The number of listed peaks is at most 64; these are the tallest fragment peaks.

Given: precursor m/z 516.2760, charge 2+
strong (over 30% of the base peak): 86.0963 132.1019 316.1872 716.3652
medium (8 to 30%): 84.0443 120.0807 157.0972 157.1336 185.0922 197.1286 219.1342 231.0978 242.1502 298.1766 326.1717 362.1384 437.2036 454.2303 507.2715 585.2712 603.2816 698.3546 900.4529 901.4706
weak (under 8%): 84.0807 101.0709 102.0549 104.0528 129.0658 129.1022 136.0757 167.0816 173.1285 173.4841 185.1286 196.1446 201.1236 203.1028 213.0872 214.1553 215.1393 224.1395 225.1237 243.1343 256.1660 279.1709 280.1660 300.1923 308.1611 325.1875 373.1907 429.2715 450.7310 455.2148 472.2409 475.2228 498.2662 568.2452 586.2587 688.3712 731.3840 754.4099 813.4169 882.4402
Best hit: QLTEMLPSI (confidence 99%)
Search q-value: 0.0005; Source protein: Transcription factor BTF3 (BTF3, P20290); Location: 142-150; Protein's organism: Homo sapiens; Precursor neutral mass: 1030.537 Da; Order taken from the database: Q1-L2, T3-E4
Fragment matches: 84.0443 = imm(E-H2O); 86.0963 = imm(L/I); 101.0709 = a1; 102.0549 = imm(E); 104.0528 = imm(M); 132.1019 = y1; 157.0972 = int(PS-CO); 167.0816 = int(PS-H2O); 185.0922 = int(PS); 197.1286 = int(LT-H2O); 201.1236 = y2-H2O; 203.1028 = int(TE-CO); 213.0872 = int(TE-H2O); 214.1553 = a2; 215.1393 = int(LT); 219.1342 = y2; 224.1395 = b2-H2O; 225.1237 = b2-NH3; 231.0978 = int(TE); 242.1502 = b2; 298.1766 = y3-H2O; 316.1872 = y3; 325.1875 = b3-H2O; 326.1717 = b3-NH3; 362.1384 = int(TEM); 429.2715 = y4; 454.2303 = b4-H2O; 455.2148 = b4-NH3; 472.2409 = b4; 475.2228 = int(LTEM); 507.2715 = parent-H2O(2+); 585.2712 = b5-H2O; 586.2587 = b5-NH3; 603.2816 = b5; 688.3712 = a6; 698.3546 = b6-H2O; 716.3652 = b6; 813.4169 = b7; 882.4402 = b8-H2O; 900.4529 = b8

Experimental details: Taxonomy: Homo sapiens. Enzyme: none (no digestion step). Instrument and fragmentation method: Orbitrap Fusion, HCD.